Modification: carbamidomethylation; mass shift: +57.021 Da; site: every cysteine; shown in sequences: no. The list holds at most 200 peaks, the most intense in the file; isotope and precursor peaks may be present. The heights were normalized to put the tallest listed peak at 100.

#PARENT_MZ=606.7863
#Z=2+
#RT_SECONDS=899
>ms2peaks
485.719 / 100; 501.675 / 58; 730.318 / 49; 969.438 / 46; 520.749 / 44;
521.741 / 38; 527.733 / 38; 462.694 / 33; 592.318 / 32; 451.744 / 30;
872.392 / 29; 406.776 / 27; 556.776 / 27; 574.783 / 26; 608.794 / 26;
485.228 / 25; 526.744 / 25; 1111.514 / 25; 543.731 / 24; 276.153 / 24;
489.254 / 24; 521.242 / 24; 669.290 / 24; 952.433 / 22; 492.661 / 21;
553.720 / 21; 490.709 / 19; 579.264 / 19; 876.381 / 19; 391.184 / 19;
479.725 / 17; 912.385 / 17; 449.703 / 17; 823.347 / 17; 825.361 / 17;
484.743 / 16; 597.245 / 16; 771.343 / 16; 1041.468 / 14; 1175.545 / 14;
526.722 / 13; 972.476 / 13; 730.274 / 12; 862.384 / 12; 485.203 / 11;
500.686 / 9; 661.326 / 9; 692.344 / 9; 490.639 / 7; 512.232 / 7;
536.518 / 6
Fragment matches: 276.153 y2 +EK, 391.184 y3 +D, 730.318 y6 +HAM, 872.392 y8 +AA, 969.438 y9 +P, 485.228 y9^2+, 520.749 y10^2+ +A, 1111.514 y11 +A, 952.433 y9-17, 512.232 y10-17^2+
Leading candidate: TAAPAAHAMDEK
Estimated confidence: 99%
PTMs: none; Chemical formula: C50H81N15O18S; Theoretical neutral mass: 1211.5605 Da; Explained intensity: 24%; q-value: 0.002; Protein's organism: Caulobacter vibrioides; Measured neutral mass: 1211.558 Da; Residues whose order the peaks leave open: H7-M9, E11-K12

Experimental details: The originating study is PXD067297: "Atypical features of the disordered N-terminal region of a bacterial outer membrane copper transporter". The sample under study is from Caulobacter vibrioides NA1000. Caulobacter vibrioides strains with mutated or truncated PcoB (outer membrane copper transporter) and PcoA were compared by proteomics of periplasmic/outer membrane fractions. The study asks how the PcoB N-terminal domain affects PcoA and PcoB abundance and stability. Sample conditions: strain: NA1000; medium: PYE. Proteolysis: trypsin. Recorded on timsTOF Pro.